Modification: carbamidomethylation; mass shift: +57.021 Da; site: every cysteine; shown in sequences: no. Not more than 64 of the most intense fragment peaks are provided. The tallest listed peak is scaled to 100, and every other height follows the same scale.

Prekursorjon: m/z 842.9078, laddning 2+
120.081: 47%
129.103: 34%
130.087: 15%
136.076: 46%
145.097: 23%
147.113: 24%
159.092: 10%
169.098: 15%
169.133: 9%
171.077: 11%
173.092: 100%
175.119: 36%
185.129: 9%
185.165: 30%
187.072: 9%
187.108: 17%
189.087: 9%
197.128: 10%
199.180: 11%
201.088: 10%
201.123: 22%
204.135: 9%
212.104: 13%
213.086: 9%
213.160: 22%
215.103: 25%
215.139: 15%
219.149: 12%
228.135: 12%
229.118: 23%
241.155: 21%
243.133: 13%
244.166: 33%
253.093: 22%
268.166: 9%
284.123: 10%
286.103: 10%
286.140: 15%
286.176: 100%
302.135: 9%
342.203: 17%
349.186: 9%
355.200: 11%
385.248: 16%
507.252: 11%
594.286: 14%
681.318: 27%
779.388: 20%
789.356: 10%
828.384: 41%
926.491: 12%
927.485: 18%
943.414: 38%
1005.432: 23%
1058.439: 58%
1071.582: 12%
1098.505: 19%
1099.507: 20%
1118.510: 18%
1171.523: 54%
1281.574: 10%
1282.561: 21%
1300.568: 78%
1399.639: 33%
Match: TALVELDDFSSGTSSR [99%]
Modified residues: none; Molecular formula: C70H113N19O29; Calculated mass: 1683.7952 Da; Mass error: +3.5 ppm; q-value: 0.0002; From protein: Probable glycerol-3-phosphate dehydrogenase, mitochondrial (gpdh-3, P90795); Residues: 100-115; Species: Caenorhabditis elegans; Residues the ladder does not order: T1-A2, G12-T13
Fragment ions: [(175.119, "y1"), (349.186, "y3"), (507.252, "y5"), (594.286, "y6"), (681.318, "y7"), (828.384, "y8"), (943.414, "y9"), (1058.439, "y10"), (1171.523, "y11"), (1300.568, "y12"), (1399.639, "y13"), (173.092, "b2"), (286.176, "b3"), (385.248, "b4"), (1282.561, "y12-18"), (268.166, "b3-18"), (145.097, "a2"), (171.077, "int(TS-18)"), (185.129, "int(AL)"), (185.165, "int(LV-28)"), (189.087, "int(TS)"), (201.123, "int(VE-28)"), (213.160, "int(LV)"), (215.139, "int(EL-28)"), (229.118, "int(VE)"), (243.133, "int(EL)"), (342.203, "int(LVE)"), (120.081, "immonium F")]

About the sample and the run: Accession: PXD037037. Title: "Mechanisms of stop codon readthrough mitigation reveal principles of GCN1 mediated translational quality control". Organisms in this study: Caenorhabditis elegans and Homo sapiens. Proteolysis was carried out with trypsin. Recorded with HCD fragmentation (instrument: Q Exactive HF).